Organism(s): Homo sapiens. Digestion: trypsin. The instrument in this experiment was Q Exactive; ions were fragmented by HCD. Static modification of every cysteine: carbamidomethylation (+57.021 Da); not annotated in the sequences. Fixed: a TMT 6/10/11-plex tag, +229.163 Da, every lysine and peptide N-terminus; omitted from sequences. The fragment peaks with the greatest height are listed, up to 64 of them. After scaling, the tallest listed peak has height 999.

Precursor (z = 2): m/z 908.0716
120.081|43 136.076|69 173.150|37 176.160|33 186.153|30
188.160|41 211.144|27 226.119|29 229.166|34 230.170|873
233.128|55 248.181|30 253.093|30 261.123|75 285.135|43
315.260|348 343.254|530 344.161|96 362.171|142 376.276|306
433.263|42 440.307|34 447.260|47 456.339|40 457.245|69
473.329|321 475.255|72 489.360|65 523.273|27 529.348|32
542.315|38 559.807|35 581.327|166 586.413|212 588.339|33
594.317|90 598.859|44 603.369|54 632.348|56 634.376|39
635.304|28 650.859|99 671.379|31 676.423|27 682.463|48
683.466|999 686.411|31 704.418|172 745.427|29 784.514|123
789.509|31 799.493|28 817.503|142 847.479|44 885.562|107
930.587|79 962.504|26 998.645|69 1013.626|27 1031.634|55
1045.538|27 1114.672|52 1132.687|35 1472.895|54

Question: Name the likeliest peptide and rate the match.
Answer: LPYTIITTPPLK
How sure: 99%

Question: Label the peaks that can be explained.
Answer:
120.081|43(none) 136.076|69(Imm-Y) 173.150|37(none) 176.160|33(none) 186.153|30(none)
188.160|41(none) 211.144|27(int. PL) 226.119|29(none) 229.166|34(none) 230.170|873(cleaved tag)
233.128|55(int. PY-CO) 248.181|30(none) 253.093|30(none) 261.123|75(int. PY) 285.135|43(none)
315.260|348(a_1) 343.254|530(b_1) 344.161|96(int. PYT-H2O) 362.171|142(int. PYT) 376.276|306(y_1)
433.263|42(none) 440.307|34(b_2) 447.260|47(none) 456.339|40(none) 457.245|69(none)
473.329|321(none) 475.255|72(int. PYTI) 489.360|65(y_2) 523.273|27(none) 529.348|32(none)
542.315|38(none) 559.807|35(none) 581.327|166(none) 586.413|212(y_3) 588.339|33(int. PYTII)
594.317|90(none) 598.859|44(none) 603.369|54(b_3) 632.348|56(none) 634.376|39(none)
635.304|28(none) 650.859|99(none) 671.379|31(none) 676.423|27(a_4) 682.463|48(none)
683.466|999(y_4) 686.411|31(b_4-H2O) 704.418|172(b_4) 745.427|29(none) 784.514|123(y_5)
789.509|31(a_5) 799.493|28(b_5-H2O) 817.503|142(b_5) 847.479|44(none) 885.562|107(y_6)
930.587|79(b_6) 962.504|26(none) 998.645|69(y_7) 1013.626|27(b_7-H2O) 1031.634|55(b_7)
1045.538|27(none) 1114.672|52(b_8-H2O) 1132.687|35(b_8) 1472.895|54(y_11)

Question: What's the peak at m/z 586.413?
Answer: The signal at m/z 586.413 corresponds to y_3, namely the last 3 residues (PLK), charge 1+.

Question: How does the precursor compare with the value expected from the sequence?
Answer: The calculated m/z equals 908.0734; accordingly, the error equals -2.0 ppm.

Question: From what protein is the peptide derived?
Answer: Apolipoprotein B-100 (APOB, P04114), residues 3137 to 3148.

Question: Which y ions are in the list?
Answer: y1, y2, y3, y4, y5, y6, y7 and y11.